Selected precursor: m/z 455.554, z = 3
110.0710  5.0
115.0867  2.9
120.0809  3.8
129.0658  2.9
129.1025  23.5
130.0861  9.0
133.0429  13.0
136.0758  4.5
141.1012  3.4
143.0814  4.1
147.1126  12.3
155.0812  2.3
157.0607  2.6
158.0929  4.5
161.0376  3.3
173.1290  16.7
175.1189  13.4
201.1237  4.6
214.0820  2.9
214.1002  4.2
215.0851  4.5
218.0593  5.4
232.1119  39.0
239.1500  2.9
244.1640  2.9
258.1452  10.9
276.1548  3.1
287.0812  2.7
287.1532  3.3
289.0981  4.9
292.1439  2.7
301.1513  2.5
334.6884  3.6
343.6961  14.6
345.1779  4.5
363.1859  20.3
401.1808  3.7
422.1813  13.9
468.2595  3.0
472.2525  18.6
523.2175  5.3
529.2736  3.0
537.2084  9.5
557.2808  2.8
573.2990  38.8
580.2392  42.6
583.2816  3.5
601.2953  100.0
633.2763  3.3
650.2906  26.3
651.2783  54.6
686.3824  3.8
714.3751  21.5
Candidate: TVRDEIAGC(cam)SEK (almost certain)
Formula: C54H93N17O22S | Theoretical neutral mass: 1363.6402 Da | Matched intensity: 70% | Bonds covered: 9 of 11 | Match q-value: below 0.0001 | Taxon: Solanum lycopersicum
Ion assignments: b5 at 601.2953; y6 at 651.2783; y5 at 580.2392; a5 at 573.2990; y1-18 at 129.1025; b6 at 714.3751; y3 at 363.1859; b4 at 472.2525; a2 at 173.1290; imm C(cam) at 133.0429; y1 at 147.1126; y2-18 at 258.1452; y1-17 at 130.0861; int. GC(cam) at 218.0593; y4 at 523.2175; int. AGC(cam) at 289.0981; b2 at 201.1237; y3-18 at 345.1779; a6 at 686.3824; int. RDE at 401.1808; b5-18 at 583.2816; y6-18 at 633.2763; y2 at 276.1548; int. AG at 129.0658; b5-18^2+ at 292.1439; b5^2+ at 301.1513

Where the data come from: The sample was obtained from Solanum lycopersicum. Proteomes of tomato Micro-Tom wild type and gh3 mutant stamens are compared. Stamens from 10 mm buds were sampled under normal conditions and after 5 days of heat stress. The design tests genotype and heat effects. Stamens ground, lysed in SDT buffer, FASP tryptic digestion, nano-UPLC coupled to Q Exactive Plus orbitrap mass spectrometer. Experimental condition: strain: Micro-Tom; material: stamens from 10 mm floral buds. Enzymatic digestion was performed using trypsin.